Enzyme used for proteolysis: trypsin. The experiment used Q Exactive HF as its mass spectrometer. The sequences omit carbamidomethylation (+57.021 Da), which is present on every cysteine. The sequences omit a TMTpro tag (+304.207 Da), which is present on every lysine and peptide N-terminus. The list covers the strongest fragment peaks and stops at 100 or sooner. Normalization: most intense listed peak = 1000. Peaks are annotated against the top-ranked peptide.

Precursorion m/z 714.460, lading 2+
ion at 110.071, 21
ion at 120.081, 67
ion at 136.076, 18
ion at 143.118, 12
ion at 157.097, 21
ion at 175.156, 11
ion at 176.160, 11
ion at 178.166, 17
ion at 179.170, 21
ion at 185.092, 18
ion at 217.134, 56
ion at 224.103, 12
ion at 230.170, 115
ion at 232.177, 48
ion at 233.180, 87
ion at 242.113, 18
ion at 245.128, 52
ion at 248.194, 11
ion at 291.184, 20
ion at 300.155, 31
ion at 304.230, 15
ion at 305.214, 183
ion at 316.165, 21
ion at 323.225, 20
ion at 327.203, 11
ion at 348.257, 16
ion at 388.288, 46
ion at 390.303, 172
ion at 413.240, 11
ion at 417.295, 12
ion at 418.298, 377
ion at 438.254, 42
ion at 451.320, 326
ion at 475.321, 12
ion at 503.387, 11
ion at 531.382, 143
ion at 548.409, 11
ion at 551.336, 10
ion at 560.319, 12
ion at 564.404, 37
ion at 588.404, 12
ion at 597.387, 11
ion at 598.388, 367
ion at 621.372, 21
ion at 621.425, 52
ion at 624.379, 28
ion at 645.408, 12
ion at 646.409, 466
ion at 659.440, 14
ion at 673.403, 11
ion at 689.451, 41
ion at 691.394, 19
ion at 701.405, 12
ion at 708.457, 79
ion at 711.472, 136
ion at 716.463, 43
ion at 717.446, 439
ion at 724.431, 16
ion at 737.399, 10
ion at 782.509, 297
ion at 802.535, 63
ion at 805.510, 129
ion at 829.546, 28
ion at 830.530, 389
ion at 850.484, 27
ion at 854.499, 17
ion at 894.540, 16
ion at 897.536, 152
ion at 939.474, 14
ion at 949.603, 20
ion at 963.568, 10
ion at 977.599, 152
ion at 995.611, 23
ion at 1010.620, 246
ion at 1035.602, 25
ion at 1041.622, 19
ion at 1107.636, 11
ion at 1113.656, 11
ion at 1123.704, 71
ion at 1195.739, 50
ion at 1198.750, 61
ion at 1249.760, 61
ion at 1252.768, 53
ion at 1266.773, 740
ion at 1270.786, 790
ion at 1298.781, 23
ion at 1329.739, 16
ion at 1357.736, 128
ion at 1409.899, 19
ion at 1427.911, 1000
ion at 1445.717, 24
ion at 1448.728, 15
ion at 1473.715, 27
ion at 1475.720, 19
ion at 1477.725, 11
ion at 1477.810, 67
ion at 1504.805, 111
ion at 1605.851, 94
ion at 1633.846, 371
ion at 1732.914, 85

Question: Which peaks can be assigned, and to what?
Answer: 1427.91: precursor | 646.41: b3 | 717.45: b4 | 830.53: b5 | 418.30: b1 | 598.39: y2 | 451.32: y1 | 782.51: y4 | 1010.62: y6 | 305.21: intact tag | 390.30: a1 | 977.60: b6 | 897.54: y5 | 531.38: b2 | 711.47: y3 | 120.08: immonium F | 802.54: a5 | 689.45: a4 | 300.16: internal-LDA | 949.60: a6 | 413.24: internal-LDAI | 503.39: a2

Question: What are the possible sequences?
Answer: ILDAIFK (secure, 99%)

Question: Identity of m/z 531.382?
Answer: The peak at m/z 531.382 is assigned to b2, which represents the first 2 residues (IL), charge 1+.

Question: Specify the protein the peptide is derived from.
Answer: Plexin-A4 (Plxna4, D3ZES7), residues 1531 to 1537 (shared; other genes: 1).

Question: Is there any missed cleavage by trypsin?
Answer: It has none.

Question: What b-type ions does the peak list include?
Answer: b1, b2, b3, b4, b5 and b6.